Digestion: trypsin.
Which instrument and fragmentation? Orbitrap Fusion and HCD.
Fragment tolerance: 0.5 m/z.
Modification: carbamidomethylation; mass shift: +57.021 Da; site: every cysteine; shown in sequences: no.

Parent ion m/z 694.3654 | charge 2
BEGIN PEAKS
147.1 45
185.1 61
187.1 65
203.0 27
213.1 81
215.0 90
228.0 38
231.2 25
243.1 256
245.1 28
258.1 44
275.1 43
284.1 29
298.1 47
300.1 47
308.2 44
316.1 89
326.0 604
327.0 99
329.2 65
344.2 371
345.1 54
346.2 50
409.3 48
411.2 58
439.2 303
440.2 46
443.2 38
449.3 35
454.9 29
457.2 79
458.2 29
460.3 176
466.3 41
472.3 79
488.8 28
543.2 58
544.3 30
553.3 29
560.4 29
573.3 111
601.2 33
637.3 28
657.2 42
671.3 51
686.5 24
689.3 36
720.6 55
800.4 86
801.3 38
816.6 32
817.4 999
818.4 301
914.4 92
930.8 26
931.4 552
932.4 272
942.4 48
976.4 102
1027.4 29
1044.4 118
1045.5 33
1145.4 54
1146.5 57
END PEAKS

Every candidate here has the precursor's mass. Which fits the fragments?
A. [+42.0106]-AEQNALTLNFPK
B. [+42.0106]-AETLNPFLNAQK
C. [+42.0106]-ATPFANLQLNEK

[+42.0106]-AETLNPFLNAQK, listed as B.

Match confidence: 0.99
Matched peaks:
ion	m/z
y7	817.4
b3-H2O	326.0
y8	931.4
b3	344.2
b4-H2O	439.2
y7 13C	818.4
y8 13C	932.4
b2	243.1
y4	460.3
y9	1044.4
y5	573.3
y8-NH3	914.4
a2	215.0
a3	316.1
y7-NH3	800.4
b4	457.2
y3-NH3	329.2
a5	543.2
y3	346.2
y7^2+	409.3
y1	147.1
y2-NH3	258.1
y2	275.1
y8^2+	466.3
y7-NH3 13C	801.3
y4-NH3	443.2
y9 13C	1045.5
b5-H2O	553.3
y9-NH3	1027.4
b4 13C	458.2